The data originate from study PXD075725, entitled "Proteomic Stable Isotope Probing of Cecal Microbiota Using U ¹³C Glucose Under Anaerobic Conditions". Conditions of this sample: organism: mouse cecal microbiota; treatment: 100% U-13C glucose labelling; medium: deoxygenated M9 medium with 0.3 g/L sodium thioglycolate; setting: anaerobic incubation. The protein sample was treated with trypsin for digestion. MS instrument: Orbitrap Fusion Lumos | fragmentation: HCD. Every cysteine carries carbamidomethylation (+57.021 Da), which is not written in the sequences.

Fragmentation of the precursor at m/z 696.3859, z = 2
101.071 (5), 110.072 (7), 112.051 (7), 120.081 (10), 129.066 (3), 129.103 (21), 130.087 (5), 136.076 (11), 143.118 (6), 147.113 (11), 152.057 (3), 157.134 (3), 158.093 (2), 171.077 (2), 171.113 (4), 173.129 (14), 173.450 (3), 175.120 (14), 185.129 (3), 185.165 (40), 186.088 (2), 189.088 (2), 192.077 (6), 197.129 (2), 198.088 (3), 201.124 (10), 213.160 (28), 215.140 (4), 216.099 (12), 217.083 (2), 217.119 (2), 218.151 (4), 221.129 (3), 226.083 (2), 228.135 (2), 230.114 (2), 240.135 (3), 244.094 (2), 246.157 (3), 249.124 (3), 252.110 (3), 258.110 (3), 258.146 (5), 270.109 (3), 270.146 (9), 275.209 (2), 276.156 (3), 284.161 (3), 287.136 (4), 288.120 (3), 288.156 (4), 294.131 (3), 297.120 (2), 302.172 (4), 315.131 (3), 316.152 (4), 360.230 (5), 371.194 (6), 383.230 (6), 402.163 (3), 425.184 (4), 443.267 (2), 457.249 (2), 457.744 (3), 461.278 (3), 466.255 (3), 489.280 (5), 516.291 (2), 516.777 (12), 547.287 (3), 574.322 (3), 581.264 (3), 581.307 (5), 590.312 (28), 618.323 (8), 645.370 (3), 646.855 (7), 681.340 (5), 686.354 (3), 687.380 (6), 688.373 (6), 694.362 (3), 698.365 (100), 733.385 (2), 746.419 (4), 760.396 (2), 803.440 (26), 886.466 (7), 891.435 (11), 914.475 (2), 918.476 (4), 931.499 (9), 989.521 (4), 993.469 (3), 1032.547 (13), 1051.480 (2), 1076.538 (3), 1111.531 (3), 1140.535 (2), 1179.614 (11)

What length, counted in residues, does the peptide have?
Residue count: 13.

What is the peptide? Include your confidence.
VIFTQGKESGVAR
Estimated confidence: firm
Other candidates: nothing close

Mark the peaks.
a2 185.165
b2 213.160
y11^2 590.312
y8 803.440
y1 175.120
y10 1032.547
y10^2 516.777
y11 1179.614
Imm-F 120.081
y9 931.499
y6 618.323
y12^2 646.855
b8-17 886.466
parent-18^2 687.380
y5 489.280
b3 360.230
y11-18^2 581.307
Imm-Q 101.071
y7 746.419
int. TQG 287.136
y9^2 466.255
y9-17^2 457.744
y2 246.157
b4 461.278
int. GVA 228.135
y9-18^2 457.249
y9-17 914.475
b4-18 443.267
y1-17 158.093

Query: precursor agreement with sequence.
+0.3 ppm, based on a calculated m/z of 696.3857.